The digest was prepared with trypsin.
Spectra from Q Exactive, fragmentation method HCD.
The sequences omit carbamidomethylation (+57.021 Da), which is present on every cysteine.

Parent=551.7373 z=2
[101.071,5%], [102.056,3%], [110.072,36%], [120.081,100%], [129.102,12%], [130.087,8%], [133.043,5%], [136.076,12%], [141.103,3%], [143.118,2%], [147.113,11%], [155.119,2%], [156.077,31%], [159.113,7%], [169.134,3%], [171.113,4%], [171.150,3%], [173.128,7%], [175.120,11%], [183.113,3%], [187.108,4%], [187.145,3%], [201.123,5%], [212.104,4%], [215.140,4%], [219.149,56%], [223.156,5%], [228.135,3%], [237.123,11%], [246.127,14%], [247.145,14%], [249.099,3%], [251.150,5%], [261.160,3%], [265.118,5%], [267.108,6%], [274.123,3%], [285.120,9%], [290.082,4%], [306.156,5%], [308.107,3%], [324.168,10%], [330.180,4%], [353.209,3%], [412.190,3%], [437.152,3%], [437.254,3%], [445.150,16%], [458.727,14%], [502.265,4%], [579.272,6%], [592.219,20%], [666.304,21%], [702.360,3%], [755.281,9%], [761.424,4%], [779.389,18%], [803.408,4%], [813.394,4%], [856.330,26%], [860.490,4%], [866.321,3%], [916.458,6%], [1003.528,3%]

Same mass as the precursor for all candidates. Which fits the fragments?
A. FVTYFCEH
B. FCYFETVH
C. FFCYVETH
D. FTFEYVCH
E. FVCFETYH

Answer: A
Series b and y, matched ions: 7 for A, 2 for B, 1 for C, 1 for D and 3 for E.

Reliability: very strong, 99%
What each peak is: 120.081 -> imm F, 219.149 -> a2, 110.072 -> imm H, 156.077 -> y1, 856.330 -> y6, 592.219 -> y4, 445.150 -> y3, 247.145 -> b2, 136.076 -> imm Y, 237.123 -> internal TY-CO, 755.281 -> y5, 285.120 -> y2, 173.128 -> internal VT-CO, 267.108 -> y2-H2O, 265.118 -> internal TY, 133.043 -> imm C(cam), 201.123 -> internal VT, 330.180 -> b3-H2O, 290.082 -> internal CE, 412.190 -> internal TYF, 308.107 -> internal FC, 102.056 -> imm E, 183.113 -> internal VT-H2O, 437.152 -> internal FCE